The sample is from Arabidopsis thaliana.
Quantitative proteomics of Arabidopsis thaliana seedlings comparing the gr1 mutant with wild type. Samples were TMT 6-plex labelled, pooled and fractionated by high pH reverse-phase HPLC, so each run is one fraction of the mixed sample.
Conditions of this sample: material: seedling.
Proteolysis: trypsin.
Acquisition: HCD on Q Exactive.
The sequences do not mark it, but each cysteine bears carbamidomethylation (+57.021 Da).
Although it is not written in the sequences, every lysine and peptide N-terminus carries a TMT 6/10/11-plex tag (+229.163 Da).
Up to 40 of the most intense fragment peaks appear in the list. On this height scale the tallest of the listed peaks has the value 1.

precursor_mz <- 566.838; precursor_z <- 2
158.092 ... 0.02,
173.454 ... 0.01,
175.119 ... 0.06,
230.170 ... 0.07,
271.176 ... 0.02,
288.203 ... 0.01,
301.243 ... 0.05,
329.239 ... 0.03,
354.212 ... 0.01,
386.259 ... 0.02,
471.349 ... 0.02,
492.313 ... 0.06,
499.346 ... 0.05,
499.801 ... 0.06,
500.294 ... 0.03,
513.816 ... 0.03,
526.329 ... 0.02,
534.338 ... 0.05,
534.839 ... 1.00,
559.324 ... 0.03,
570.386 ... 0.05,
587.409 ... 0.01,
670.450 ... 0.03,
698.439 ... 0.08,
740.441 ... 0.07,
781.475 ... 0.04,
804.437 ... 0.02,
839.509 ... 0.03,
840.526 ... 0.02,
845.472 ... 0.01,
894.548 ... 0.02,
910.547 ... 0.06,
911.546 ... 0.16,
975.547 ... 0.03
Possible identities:
1. VGLAQM(+15.99)LR	99%
Modifications: oxidation on M6 | Formula: C46[13C]4H90N13[15N]O13S | Matched intensity: 71% | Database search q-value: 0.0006 | Stretches of unproven order: none
Fragment annotation:
534.839: precursor-CH4SO++
698.439: b5
230.170: cleaved tag
740.441: y7-CH4SO
175.119: y1
570.386: b4
301.243: a1
499.346: b3
781.475: b6-CH4SO
329.239: b1
804.437: y7
386.259: b2
471.349: a3
158.092: y1-NH3
271.176: y2-NH3
845.472: b6
288.203: y2